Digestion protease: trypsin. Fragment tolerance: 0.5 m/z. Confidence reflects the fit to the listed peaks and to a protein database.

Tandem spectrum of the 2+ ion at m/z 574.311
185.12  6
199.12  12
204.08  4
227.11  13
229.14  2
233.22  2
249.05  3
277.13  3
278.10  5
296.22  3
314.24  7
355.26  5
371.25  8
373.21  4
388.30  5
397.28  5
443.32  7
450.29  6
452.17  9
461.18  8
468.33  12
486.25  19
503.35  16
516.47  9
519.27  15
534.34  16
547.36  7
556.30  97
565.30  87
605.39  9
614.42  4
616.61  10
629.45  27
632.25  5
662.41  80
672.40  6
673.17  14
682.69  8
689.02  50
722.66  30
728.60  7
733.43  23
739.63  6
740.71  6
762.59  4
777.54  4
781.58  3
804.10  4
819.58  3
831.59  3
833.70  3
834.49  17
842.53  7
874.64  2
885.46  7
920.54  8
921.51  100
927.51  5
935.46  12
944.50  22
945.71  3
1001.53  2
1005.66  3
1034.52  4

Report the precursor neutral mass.
Take the m/z, subtract 1.00728, multiply what remains by 2, and you get 1146.607 Da.

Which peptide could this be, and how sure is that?
LLSTAGAYWR[Label:13C(6)15N(4)] - 0.99

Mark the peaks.
921.51: y8 | 565.30: precursor-18^2+ | 662.41: y5 | 733.43: y6 | 486.25: b5 | 834.49: y7 | 534.34: y3 | 227.11: b2 | 468.33: b5-18 | 199.12: a2 | 605.39: y4 | 461.18: y8^2+ | 371.25: y2 | 314.24: b3 | 185.12: y1 | 397.28: b4-18 | 614.42: b7 | 1034.52: y9 | 777.54: b8 | 296.22: b3-18

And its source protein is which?
Threonine--tRNA ligase (thrS, A6QHL6), residues 197 to 206.

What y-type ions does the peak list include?
y1, y2, y3, y4, y5, y6, y7, y8 and y9.